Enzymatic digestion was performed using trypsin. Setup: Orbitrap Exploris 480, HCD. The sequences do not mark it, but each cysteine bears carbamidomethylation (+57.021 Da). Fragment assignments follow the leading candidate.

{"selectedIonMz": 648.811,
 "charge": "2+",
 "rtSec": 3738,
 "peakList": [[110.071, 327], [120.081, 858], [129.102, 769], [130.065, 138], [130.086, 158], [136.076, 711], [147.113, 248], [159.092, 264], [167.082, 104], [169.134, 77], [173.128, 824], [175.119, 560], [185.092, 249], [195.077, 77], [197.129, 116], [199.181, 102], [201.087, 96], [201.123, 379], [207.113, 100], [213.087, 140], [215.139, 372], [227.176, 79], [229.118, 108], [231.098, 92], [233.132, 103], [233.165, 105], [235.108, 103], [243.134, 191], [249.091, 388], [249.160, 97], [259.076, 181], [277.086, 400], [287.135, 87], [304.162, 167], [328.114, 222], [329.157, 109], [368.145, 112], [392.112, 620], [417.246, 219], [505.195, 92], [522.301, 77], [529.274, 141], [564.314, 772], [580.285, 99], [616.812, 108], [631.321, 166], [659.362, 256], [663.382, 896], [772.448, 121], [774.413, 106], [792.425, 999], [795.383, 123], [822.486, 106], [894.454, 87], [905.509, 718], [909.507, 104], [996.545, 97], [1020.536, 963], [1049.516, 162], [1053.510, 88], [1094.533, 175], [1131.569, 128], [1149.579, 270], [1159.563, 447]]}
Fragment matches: 175.12 -> y1 | 304.16 -> y2 | 417.25 -> y3 | 564.31 -> y4 | 663.38 -> y5 | 792.43 -> y6 | 905.51 -> y7 | 1020.54 -> y8 | 1149.58 -> y9 | 277.09 -> b2 | 392.11 -> b3 | 505.20 -> b4 | 287.14 -> y2-NH3 | 774.41 -> y6-H2O | 1131.57 -> y9-H2O | 213.09 -> b2-CH4SO | 259.08 -> b2-H2O | 328.11 -> b3-CH4SO | 249.09 -> a2 | 616.81 -> precursor-CH4SO++ | 201.12 -> int DL-CO | 229.12 -> int DL | 120.08 -> imm. F
Top hit: M(+15.99)EDLEVFIER
Confidence: confident, 99%
Elemental formula: C56H89N13O20S; Share of listed intensity explained: 54%; Bond coverage: 9 of 9
Looks chimeric with: EILYEDWSHIHALYR/3 at m/z 648.99, with 243.13 -> b2 | 522.30 -> y4 | 659.36 -> y5 | 772.45 -> y6 | 909.51 -> y7